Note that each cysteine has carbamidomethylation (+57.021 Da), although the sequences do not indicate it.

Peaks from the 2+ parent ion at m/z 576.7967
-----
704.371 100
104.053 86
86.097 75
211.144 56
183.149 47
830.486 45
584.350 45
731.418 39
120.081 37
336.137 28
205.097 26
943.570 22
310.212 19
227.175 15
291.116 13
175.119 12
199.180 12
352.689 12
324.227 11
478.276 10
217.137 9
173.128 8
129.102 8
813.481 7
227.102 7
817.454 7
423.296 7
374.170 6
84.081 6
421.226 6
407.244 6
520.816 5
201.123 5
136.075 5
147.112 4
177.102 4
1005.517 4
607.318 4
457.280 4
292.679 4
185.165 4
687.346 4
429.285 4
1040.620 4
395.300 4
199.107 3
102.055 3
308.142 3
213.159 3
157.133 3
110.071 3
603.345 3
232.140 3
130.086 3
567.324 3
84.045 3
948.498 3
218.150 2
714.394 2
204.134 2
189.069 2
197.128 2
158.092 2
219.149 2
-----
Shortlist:
#1 FGMIPEFVGR 99%
Mods: none; Elemental formula: C54H81N13O13S; Calculated monoisotopic mass: 1151.5798 Da; Mass error: -0.8 ppm; Explained intensity: 61%; Bonds covered: 8 of 9; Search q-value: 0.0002; Protein's organism: Coprothermobacter proteolyticus; Precursor neutral mass: 1151.579 Da; Stretches of unproven order: F7-V8
Labelled peaks: 84.045 (immonium E-H2O), 86.097 (immonium L/I), 102.055 (immonium E), 104.053 (immonium M), 120.081 (immonium F), 158.092 (y1-NH3), 175.119 (y1), 177.102 (a2), 183.149 (int. IP-CO), 189.069 (int. GM), 199.107 (int. PE-CO), 205.097 (b2), 211.144 (int. IP), 227.102 (int. PE), 232.140 (y2), 308.142 (a3), 336.137 (b3), 352.689 (y6++), 374.170 (int. PEF), 478.276 (y4), 607.318 (y5), 687.346 (y6-NH3), 704.371 (y6), 817.454 (y7), 948.498 (y8), 1005.517 (y9)

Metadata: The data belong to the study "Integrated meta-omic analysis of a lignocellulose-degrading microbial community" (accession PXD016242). The sample: organism: SEM1b microbial consortium (Ruminiclostridium thermocellum, Coprothermobacter proteolyticus, Methanothermobacter thermautotrophicus and others); material: cells from culture; medium: spruce cellulose medium; time: 13 h. The sample was digested using trypsin. The measurements used Q Exactive as the mass spectrometer and HCD for fragmentation.